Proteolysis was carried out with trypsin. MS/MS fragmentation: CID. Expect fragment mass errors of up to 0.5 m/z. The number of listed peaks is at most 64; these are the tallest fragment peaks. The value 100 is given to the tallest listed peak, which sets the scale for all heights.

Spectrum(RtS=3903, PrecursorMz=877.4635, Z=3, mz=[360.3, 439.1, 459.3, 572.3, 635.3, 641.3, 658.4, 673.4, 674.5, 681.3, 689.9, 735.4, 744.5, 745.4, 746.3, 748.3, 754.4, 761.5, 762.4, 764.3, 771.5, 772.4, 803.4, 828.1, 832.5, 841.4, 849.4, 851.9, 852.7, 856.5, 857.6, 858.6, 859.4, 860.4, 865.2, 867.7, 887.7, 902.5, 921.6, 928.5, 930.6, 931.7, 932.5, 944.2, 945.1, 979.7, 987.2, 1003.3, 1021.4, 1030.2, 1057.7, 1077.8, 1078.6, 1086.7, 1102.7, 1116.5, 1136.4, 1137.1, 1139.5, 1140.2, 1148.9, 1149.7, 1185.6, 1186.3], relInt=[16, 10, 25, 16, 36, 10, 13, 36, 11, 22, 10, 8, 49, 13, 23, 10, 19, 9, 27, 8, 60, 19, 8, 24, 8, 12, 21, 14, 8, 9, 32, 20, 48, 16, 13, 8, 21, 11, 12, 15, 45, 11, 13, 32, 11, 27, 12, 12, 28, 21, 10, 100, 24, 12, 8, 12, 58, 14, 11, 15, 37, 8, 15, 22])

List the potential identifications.
1. GNYPLLIMAEDVEQEALATLVVNK: 99%

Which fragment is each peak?
y(3) = 360.3, y(4) = 459.3, y(5) = 572.3, b(6)-NH3 = 641.3, b(6) = 658.4, y(6) = 673.4, y(6) M+1 = 674.5, y(7) = 744.5, y(7) M+1 = 745.4, b(7)-NH3 = 754.4, b(7) = 771.5, b(7) M+1 = 772.4, b(15)++ = 851.9, y(8) = 857.6, y(8) M+1 = 858.6, y(16)++ = 865.2, b(16)++ = 887.7, b(8) = 902.5, y(9) = 928.5, y(17)++ = 930.6, b(17)++ = 944.2, b(18)++ = 979.7, y(18)++ = 987.2, b(19)++ = 1030.2, y(10) = 1057.7, b(20)-H2O++ = 1077.8, b(20)++ = 1086.7, b(10) = 1102.7, b(21)++ = 1136.4, y(21)++ = 1148.9, b(22)++ or y(11) = 1185.6

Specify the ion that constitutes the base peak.
The peak at m/z 1077.8 is assigned to b(20)-H2O++, which represents the first 20 residues (GNYPLLIMAEDVEQEALATL), charge 2+ after loss of water.

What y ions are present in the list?
y3, y4, y5, y6, y7, y8, y9, y10, y16, y17, y18 and y21.